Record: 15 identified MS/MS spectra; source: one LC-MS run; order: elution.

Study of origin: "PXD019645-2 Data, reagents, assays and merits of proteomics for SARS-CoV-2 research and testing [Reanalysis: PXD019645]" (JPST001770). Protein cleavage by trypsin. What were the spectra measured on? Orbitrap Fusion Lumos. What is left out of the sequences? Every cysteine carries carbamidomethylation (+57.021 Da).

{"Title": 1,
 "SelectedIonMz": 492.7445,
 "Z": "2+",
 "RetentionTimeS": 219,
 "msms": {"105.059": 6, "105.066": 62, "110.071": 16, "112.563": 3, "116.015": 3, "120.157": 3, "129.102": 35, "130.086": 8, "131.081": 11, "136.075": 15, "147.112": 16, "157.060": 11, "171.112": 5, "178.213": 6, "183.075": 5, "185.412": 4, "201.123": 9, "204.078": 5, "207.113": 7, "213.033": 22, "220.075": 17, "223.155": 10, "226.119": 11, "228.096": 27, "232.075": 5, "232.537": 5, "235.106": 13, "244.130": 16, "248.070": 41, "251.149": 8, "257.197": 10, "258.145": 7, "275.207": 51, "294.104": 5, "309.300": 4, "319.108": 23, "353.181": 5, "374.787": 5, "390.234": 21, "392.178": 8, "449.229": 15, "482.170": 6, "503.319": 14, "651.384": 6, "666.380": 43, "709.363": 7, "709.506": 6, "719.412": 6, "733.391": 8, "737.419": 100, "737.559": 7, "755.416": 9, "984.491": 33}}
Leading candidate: SCAYLDKK
Certainty: 99%
Not ruled out: none found
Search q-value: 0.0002; Order not shown by the fragments: none
Assigned peaks:
mz,ion
147.112,y1
275.207,y2
390.234,y3
503.319,y4
666.380,y5
737.419,y6
449.229,y7++
248.070,b2
319.108,b3
482.170,b4
129.102,y1-H2O
130.086,y1-NH3
257.197,y2-H2O
719.412,y6-H2O
220.075,a2
204.078,internal CA-CO
207.113,internal AY-CO
232.075,internal CA
235.106,internal AY
244.130,internal DK
392.178,internal YLD
136.075,imm. Y

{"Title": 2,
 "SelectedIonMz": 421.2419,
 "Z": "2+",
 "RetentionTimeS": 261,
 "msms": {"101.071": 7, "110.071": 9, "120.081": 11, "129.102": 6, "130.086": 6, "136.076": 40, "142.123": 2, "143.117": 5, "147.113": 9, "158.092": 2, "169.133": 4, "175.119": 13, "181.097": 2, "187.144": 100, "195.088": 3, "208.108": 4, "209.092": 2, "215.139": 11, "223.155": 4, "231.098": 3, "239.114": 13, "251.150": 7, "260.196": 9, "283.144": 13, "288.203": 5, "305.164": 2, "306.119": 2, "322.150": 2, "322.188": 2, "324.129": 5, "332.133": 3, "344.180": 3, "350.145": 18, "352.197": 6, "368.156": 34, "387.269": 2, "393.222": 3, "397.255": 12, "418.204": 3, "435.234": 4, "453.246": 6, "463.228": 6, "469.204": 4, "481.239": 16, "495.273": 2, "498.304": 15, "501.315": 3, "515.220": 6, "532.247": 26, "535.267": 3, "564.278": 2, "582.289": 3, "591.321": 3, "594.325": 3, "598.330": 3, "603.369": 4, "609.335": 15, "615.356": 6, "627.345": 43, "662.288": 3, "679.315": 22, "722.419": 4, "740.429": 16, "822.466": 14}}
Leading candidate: TLETHIK
Certainty: 99%
Not ruled out: none found
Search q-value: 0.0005; Order not shown by the fragments: none
Assigned peaks:
mz,ion
147.113,y1
260.196,y2
397.255,y3
498.304,y4
627.345,y5
740.429,y6
215.139,b2
344.180,b3
582.289,b5
129.102,y1-H2O
130.086,y1-NH3
609.335,y5-H2O
722.419,y6-H2O
564.278,b5-H2O
187.144,a2
223.155,internal HI-CO
231.098,internal ET
239.114,internal TH
251.150,internal HI
350.145,internal ETH-H2O
352.197,internal THI
368.156,internal ETH
481.239,internal LETH
110.071,imm. H

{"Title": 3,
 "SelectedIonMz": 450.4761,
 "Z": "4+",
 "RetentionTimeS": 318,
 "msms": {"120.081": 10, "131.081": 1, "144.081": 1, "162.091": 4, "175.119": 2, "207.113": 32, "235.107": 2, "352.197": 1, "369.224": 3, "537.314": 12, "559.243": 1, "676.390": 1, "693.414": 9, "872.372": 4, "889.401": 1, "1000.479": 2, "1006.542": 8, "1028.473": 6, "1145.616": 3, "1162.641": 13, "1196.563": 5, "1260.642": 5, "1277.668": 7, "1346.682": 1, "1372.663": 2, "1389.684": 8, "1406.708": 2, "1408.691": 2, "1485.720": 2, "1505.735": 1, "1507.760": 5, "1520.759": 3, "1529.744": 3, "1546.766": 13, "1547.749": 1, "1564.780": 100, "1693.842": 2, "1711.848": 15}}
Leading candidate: SFGTEDRPTDRPAPPR
Certainty: 99%
Not ruled out: none found
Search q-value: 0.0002; Order not shown by the fragments: P8-D10, P12-A13
Assigned peaks:
mz,ion
175.119,y1
369.224,y3
537.314,y5
693.414,y6
1006.542,y9
1162.641,y10
1277.668,y11
1406.708,y12
1507.760,y13
1564.780,y14
1711.848,y15
235.107,b2
352.197,y3-NH3
676.390,y6-NH3
1145.616,y10-NH3
1260.642,y11-NH3
1389.684,y12-NH3
1546.766,y14-H2O
1547.749,y14-NH3
1693.842,y15-H2O
207.113,a2
120.081,imm. F

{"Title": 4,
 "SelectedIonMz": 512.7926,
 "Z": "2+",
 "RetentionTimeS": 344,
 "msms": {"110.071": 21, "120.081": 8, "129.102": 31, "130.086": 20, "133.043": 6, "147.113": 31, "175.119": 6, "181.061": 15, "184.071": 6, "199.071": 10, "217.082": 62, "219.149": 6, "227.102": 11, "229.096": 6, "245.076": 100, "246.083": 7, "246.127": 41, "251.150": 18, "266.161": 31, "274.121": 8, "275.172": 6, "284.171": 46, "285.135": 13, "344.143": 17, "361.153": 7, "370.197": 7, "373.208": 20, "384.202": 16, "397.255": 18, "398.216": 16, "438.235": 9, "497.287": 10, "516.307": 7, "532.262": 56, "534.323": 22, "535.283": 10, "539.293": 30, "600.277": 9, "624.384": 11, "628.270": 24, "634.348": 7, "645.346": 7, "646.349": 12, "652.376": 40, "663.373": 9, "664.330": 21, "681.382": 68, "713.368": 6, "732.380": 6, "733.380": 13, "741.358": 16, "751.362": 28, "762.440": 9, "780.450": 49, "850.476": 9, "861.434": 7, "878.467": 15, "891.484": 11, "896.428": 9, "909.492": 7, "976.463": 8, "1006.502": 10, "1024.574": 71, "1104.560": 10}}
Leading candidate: GRVPELPEK
Certainty: 90%
Not ruled out: none found
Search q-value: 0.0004; Order not shown by the fragments: G1-E5, P7-E8
Assigned peaks:
mz,ion
147.113,y1
373.208,y3
539.293,b5
652.376,b6
878.467,b8
129.102,y1-H2O
130.086,y1-NH3
624.384,a6
850.476,a8
1024.574,precursor

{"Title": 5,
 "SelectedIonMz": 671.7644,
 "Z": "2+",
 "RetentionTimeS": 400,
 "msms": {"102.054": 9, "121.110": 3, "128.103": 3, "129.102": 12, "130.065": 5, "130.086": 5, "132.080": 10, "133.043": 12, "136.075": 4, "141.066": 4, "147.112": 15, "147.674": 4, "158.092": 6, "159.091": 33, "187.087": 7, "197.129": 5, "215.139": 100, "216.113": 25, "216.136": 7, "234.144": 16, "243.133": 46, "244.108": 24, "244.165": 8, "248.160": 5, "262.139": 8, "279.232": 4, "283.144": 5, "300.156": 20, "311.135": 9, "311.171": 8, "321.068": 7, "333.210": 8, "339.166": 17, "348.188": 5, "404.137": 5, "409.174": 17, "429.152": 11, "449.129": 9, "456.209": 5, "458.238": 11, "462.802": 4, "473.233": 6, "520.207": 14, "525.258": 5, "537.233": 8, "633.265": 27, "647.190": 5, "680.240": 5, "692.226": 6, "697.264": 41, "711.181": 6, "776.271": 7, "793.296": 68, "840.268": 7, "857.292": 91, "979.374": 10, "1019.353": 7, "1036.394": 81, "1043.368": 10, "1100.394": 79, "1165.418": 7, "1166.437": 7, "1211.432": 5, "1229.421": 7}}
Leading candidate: LEGWCCQM(ox)DK
Certainty: 99%
Not ruled out: none found
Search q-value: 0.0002; Order not shown by the fragments: L1-E2
Assigned peaks:
mz,ion
147.112,y1
262.139,y2
409.174,y3
537.233,y4
697.264,y5
857.292,y6
429.152,y6++
1043.368,y7
1100.394,y8
243.133,b2
300.156,b3
129.102,y1-H2O
130.086,y1-NH3
473.233,y4-CH4SO
520.207,y4-NH3
633.265,y5-CH4SO
680.240,y5-NH3
793.296,y6-CH4SO
840.268,y6-NH3
979.374,y7-CH4SO
1036.394,y8-CH4SO
1211.432,y9-H2O
215.139,a2
216.113,internal GW-CO
244.108,internal GW
321.068,internal CC
404.137,internal GWC
449.129,internal CCQ
102.054,imm. E
133.043,imm. C(cam)
159.091,imm. W

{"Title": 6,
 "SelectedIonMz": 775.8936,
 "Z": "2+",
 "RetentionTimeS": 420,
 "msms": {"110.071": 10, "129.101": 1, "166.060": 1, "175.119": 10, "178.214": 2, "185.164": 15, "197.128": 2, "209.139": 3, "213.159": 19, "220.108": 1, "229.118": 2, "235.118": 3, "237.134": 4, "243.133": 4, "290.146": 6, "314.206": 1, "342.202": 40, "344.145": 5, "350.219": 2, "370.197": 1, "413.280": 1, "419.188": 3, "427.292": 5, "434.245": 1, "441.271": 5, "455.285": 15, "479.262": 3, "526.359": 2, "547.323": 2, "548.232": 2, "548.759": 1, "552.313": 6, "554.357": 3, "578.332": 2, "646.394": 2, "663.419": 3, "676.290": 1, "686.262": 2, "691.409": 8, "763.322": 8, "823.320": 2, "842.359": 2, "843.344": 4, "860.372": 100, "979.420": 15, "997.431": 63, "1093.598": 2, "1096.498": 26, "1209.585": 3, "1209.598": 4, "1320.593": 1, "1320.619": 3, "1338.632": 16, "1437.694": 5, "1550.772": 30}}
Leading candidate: LVEIVHPSQEEDR
Certainty: 99%
Not ruled out: none found
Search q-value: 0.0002; Order not shown by the fragments: none
Assigned peaks:
mz,ion
175.119,y1
290.146,y2
419.188,y3
548.232,y4
676.290,y5
763.322,y6
860.372,y7
997.431,y8
1096.498,y9
548.759,y9++
1209.585,y10
1338.632,y11
1437.694,y12
213.159,b2
342.202,b3
455.285,b4
554.357,b5
691.409,b6
842.359,y7-H2O
843.344,y7-NH3
979.420,y8-H2O
1320.619,y11-H2O
185.164,a2
314.206,a3
427.292,a4
526.359,a5
663.419,a6
1550.772,precursor
209.139,internal VH-CO
229.118,internal VE
235.118,internal HP
237.134,internal VH
243.133,internal EI
350.219,internal IVH
441.271,internal VEIV
479.262,internal EIVH
686.262,internal PSQEED
110.071,imm. H

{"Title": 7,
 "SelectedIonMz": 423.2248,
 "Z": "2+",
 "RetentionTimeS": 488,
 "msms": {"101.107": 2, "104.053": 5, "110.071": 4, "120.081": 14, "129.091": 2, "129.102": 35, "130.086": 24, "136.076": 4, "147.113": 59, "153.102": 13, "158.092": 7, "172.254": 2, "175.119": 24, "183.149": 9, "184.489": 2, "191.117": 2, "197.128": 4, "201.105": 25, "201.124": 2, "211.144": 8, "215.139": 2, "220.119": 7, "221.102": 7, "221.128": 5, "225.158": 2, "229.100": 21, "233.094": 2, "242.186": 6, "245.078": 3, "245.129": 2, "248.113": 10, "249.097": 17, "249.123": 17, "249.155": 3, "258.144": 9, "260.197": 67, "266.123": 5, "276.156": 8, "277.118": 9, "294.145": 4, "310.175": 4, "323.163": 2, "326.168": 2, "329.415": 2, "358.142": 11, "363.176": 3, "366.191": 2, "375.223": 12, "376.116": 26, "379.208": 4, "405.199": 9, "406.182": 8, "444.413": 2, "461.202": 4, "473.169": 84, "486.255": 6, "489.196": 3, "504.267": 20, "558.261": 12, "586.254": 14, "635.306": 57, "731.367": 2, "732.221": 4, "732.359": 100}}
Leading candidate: LPMEDLK
Certainty: 99%
Not ruled out: none found
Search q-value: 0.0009; Order not shown by the fragments: none
Assigned peaks:
mz,ion
147.113,y1
260.197,y2
375.223,y3
504.267,y4
635.306,y5
732.359,y6
211.144,b2
586.254,b5
129.102,y1-H2O
130.086,y1-NH3
242.186,y2-H2O
486.255,y4-H2O
183.149,a2
558.261,a5
201.105,internal PM-CO
229.100,internal PM
245.078,internal ED
358.142,internal PME
376.116,internal MED
473.169,internal PMED
101.107,imm. K
104.053,imm. M

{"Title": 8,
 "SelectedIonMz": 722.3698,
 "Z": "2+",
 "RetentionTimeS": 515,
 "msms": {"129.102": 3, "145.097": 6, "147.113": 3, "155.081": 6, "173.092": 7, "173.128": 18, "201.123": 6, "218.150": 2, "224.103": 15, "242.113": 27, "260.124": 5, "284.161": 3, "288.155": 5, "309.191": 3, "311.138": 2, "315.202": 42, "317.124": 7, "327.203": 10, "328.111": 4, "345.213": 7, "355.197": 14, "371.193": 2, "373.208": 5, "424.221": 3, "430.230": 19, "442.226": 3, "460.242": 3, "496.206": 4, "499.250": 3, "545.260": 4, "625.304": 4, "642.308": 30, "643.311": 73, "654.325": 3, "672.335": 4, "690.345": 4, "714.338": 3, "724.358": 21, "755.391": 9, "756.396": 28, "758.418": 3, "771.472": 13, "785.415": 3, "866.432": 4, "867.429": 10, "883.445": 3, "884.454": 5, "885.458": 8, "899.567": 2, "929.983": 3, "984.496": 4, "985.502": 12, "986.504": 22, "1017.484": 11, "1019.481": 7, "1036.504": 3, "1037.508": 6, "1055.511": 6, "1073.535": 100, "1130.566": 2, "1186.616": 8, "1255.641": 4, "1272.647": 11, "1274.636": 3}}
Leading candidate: ATSISTQLPDDPAK
Certainty: 99%
Not ruled out: none found
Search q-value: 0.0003; Order not shown by the fragments: A1-T2
Assigned peaks:
mz,ion
147.113,y1
218.150,y2
315.202,y3
430.230,y4
545.260,y5
642.308,y6
755.391,y7
883.445,y8
442.226,y8++
984.496,y9
173.092,b2
260.124,b3
373.208,b4
460.242,b5
129.102,y1-H2O
201.123,y2-NH3
866.432,y8-NH3
155.081,b2-H2O
242.113,b3-H2O
355.197,b4-H2O
785.415,b8-NH3
145.097,a2
345.213,a4
288.155,internal SIS
328.111,internal PDD
496.206,internal PDDPA

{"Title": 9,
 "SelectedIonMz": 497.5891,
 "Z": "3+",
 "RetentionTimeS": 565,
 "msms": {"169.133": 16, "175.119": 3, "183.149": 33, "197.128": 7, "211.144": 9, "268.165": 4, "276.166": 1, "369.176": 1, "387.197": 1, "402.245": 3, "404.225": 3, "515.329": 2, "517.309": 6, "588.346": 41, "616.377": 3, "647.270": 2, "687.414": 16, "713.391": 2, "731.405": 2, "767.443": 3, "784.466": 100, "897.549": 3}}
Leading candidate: KEMEELDTLNIR
Certainty: 90%
Not ruled out: none found
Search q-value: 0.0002; Order not shown by the fragments: K1-E5, N10-I11
Assigned peaks:
mz,ion
175.119,y1
402.245,y3
515.329,y4
616.377,y5
731.405,y6
647.270,b5
713.391,y6-H2O

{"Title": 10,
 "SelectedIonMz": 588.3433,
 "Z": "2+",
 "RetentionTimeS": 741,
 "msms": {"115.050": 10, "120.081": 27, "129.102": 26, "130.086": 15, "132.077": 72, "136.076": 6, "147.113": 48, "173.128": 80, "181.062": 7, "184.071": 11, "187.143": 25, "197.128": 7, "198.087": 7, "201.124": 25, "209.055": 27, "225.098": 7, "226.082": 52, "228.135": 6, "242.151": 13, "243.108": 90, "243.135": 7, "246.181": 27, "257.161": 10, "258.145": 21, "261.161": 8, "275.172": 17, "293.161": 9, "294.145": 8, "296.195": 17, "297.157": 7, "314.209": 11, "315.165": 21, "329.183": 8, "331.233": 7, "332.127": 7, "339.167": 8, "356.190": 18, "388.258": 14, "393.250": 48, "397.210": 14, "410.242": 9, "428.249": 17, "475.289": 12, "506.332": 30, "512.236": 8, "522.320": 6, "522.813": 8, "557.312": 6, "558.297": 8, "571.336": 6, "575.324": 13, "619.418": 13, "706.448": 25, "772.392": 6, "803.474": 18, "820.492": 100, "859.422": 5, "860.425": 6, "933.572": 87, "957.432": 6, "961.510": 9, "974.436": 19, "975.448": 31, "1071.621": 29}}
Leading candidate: NQINSLLFVK
Certainty: 99%
Not ruled out: none found
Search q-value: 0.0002; Order not shown by the fragments: N1-Q2
Assigned peaks:
mz,ion
147.113,y1
246.181,y2
393.250,y3
506.332,y4
619.418,y5
706.448,y6
820.492,y7
933.572,y8
243.108,b2
356.190,b3
129.102,y1-H2O
130.086,y1-NH3
522.320,y9-H2O++
225.098,b2-H2O
226.082,b2-NH3
339.167,b3-NH3
173.128,internal SL-CO
201.124,internal SL
228.135,internal IN
242.151,internal QI
261.161,internal LF
296.195,internal SLL-H2O
297.157,internal INS-H2O
314.209,internal SLL
315.165,internal INS
428.249,internal INSL
120.081,imm. F

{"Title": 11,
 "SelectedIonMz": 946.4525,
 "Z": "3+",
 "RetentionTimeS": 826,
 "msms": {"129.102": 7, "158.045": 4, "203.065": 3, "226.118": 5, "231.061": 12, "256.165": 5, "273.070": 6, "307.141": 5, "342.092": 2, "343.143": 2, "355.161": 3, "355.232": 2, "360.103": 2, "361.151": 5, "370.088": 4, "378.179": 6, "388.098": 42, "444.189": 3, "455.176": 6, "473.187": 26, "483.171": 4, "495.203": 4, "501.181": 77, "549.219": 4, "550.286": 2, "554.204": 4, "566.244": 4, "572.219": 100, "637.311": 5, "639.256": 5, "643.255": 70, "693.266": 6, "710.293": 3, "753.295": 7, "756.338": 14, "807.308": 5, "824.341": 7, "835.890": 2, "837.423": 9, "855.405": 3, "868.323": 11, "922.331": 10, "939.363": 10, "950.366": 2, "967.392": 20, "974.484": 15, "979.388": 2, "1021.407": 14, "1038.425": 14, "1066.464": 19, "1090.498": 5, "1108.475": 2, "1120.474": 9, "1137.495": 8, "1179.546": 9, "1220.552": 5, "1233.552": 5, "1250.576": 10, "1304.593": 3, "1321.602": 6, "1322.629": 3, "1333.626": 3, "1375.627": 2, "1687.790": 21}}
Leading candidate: KNPMTNYTTVPQELMDHSISPFMR
Certainty: 90%
Not ruled out: none found
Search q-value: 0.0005; Order not shown by the fragments: K1-V10, P11-E13, M15-D16, S18-I19, S20-R24
Assigned peaks:
mz,ion
637.311,y5
837.423,y7
974.484,y8
1220.552,y10
1333.626,y11
1687.790,y14
835.890,y14-NH3++
226.118,b2-NH3

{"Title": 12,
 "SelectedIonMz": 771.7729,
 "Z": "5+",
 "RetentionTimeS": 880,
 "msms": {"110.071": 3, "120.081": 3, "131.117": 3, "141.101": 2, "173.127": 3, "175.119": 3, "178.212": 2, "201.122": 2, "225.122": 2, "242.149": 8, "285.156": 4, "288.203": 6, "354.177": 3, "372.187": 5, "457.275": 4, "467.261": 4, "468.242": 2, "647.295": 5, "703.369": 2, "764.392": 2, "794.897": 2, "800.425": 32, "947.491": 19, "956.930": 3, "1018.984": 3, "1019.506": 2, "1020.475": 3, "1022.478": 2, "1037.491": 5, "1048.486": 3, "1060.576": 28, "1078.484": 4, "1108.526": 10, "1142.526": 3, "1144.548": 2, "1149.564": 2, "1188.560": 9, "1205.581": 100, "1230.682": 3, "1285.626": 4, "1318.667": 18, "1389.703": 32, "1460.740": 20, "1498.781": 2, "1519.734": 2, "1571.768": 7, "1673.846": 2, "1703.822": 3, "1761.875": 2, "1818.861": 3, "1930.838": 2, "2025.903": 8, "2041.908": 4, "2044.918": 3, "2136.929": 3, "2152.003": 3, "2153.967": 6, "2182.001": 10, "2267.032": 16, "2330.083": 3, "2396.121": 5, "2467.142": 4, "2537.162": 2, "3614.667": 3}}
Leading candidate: IQLFSRPDFLGDHFSFEDDQAALPASFRPQSCR
Certainty: 90%
Not ruled out: none found
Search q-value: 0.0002; Order not shown by the fragments: I1-Q2, L3-D12, H13-F14, S15-E17, S26-R28, P29-C32
Assigned peaks:
mz,ion
175.119,y1
647.295,y5
1037.491,y8
1108.526,y9
1205.581,y10
1318.667,y11
1460.740,y13
794.897,y14++
1703.822,y15
1818.861,y16
2182.001,y19
242.149,b2
1389.703,b12
1673.846,b14
1018.984,b17++
2152.003,b18
2267.032,b19
2537.162,b22
1020.475,y8-NH3
1188.560,y10-NH3
1571.768,y14-NH3
225.122,b2-NH3
110.071,imm. H
120.081,imm. F

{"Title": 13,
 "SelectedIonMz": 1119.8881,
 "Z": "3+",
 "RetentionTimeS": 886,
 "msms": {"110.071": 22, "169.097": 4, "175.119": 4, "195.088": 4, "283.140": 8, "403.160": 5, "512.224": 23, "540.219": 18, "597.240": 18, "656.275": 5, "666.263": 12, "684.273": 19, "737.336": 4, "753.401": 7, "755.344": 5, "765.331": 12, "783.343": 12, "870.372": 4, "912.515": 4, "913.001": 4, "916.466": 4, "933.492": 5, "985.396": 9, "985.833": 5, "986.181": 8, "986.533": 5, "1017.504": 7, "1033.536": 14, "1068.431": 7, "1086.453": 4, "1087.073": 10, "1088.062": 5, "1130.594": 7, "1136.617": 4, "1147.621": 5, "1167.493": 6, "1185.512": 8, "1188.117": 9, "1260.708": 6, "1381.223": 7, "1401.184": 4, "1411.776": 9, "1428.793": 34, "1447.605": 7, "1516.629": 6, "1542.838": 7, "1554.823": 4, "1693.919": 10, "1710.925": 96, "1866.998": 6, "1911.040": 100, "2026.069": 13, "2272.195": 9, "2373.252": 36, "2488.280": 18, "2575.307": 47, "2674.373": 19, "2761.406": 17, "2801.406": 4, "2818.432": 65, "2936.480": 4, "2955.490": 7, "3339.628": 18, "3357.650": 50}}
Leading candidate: (pyro)-QYQHGSVSDTVFDSIPANPALLTYPRPGTSR
Certainty: 99%
Not ruled out: none found
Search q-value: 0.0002; Order not shown by the fragments: Q1-Q3, P16-A17, P19-A20, L22-T23, Y24-S30
Assigned peaks:
mz,ion
175.119,y1
933.492,y8
1147.621,y10
1260.708,y11
1428.793,y13
1542.838,y14
1710.925,y16
912.515,y17++
1911.040,y18
2026.069,y19
1087.073,y20++
2272.195,y21
2373.252,y22
2488.280,y23
2575.307,y24
2674.373,y25
2761.406,y26
2818.432,y27
2955.490,y28
985.833,y28+++
403.160,b3
540.219,b4
597.240,b5
684.273,b6
783.343,b7
870.372,b8
985.396,b9
1086.453,b10
1185.512,b11
1447.605,b13
753.401,y7-NH3
916.466,y8-NH3
1017.504,y9-NH3
1130.594,y10-NH3
1411.776,y13-NH3
2801.406,y27-NH3
666.263,b6-H2O
765.331,b7-H2O
1068.431,b10-H2O
1516.629,b14-H2O
512.224,a4
656.275,a6
755.344,a7
3357.650,precursor
169.097,internal PA
195.088,internal HG
283.140,internal PAN
110.071,imm. H

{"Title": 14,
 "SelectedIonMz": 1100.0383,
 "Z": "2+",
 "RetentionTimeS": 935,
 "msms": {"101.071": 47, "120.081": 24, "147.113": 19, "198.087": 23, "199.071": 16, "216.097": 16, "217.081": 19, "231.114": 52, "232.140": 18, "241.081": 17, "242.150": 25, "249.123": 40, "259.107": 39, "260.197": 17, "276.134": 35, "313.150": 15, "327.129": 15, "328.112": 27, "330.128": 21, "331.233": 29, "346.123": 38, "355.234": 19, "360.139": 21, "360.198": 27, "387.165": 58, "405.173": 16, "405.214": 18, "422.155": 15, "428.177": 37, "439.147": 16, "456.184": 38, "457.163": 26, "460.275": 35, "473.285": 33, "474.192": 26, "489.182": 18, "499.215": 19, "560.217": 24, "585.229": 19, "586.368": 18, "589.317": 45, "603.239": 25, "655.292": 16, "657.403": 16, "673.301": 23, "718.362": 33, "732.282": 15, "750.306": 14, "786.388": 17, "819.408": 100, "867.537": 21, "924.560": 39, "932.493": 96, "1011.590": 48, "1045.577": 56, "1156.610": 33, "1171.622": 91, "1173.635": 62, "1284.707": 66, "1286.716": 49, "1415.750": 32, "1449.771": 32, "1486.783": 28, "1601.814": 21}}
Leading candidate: EFQSEEYLQIITEEEALK
Certainty: 99%
Not ruled out: none found
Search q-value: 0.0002; Order not shown by the fragments: E1-Q3, S4-E6
Assigned peaks:
mz,ion
147.113,y1
260.197,y2
331.233,y3
460.275,y4
589.317,y5
718.362,y6
819.408,y7
932.493,y8
1045.577,y9
1173.635,y10
1286.716,y11
1449.771,y12
405.173,b3
1156.610,y10-NH3
259.107,b2-H2O
387.165,b3-H2O
474.192,b4-H2O
603.239,b5-H2O
732.282,b6-H2O
249.123,a2
198.087,internal QS-H2O
199.071,internal SE-H2O
216.097,internal QS
217.081,internal SE
242.150,internal LQ
276.134,internal FQ
328.112,internal SEE-H2O
330.128,internal EEA
346.123,internal SEE
355.234,internal LQI
360.139,internal TEE
405.214,internal YLQ
422.155,internal EEY
489.182,internal TEEE
101.071,imm. Q
120.081,imm. F

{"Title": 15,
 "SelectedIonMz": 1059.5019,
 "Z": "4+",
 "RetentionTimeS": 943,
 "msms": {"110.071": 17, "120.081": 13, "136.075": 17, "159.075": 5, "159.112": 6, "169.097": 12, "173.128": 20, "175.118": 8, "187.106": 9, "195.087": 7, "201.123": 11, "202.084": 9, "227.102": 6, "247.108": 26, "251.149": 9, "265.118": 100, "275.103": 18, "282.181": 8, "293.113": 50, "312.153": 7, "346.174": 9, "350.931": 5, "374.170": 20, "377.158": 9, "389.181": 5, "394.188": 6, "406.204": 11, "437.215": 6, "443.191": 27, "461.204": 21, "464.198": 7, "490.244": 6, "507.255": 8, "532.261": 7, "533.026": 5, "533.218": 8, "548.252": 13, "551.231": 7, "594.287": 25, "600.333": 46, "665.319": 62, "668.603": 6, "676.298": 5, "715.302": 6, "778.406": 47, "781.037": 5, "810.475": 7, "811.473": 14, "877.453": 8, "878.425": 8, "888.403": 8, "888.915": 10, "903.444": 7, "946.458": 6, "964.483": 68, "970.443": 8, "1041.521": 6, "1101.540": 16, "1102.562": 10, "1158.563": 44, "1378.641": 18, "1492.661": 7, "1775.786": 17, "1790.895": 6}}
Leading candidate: EYVSIASGGFMALQQHLADINVDGPENGYGHWIASTSGSR
Certainty: 90%
Not ruled out: none found
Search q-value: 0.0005; Order not shown by the fragments: E1-Y2, V3-L13, Q14-D23, G24-N27, G28-Y29, S37-S39
Assigned peaks:
mz,ion
175.118,y1
406.204,y4
507.255,y5
594.287,y6
665.319,y7
778.406,y8
964.483,y9
1101.540,y10
1158.563,y11
1378.641,y13
1775.786,y17
888.403,y17++
970.443,y27+++
293.113,b2
389.181,y4-NH3
946.458,y9-H2O
275.103,b2-H2O
374.170,b3-H2O
461.204,b4-H2O
265.118,a2
159.075,internal AS
159.112,internal VS-CO
169.097,internal VS-H2O
173.128,internal SI-CO
187.106,internal VS
195.087,internal GH
201.123,internal SI
202.084,internal SGG
227.102,internal PE
251.149,internal HL
437.215,internal HLAD
110.071,imm. H
120.081,imm. F
136.075,imm. Y